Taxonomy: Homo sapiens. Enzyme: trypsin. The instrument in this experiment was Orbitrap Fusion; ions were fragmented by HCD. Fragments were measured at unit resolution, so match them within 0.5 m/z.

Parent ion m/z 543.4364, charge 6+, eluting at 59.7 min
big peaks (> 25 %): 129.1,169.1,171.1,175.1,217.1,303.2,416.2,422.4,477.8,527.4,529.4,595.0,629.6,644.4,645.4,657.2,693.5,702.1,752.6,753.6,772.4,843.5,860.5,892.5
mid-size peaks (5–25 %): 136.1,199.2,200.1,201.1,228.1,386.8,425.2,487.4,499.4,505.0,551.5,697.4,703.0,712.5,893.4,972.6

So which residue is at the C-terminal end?
The residue is arginine (R).

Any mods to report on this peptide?
No reportable modification.

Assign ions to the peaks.
175.1  y1 +R
303.2  y2 +Q
416.2  y3 +I
529.4  y4 +L
644.4  y5 +D
772.4  y6 +K
386.8  y6²⁺
843.5  y7 +A
422.4  y7²⁺
972.6  y8 +E
551.5  y9²⁺ +E
595.0  y10²⁺ +S
702.1  y12²⁺ +DV
752.6  y13²⁺ +T
657.2  b16³⁺
228.1  b2-NH3
217.1  a2
645.4  y5 iso1

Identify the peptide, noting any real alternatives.
- IMNHEERFQFPSHVTDVSEEAKDLIQR (99%)

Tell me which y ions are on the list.
y1, y2, y3, y4, y5, y6, y7, y8, y9, y10, y12 and y13.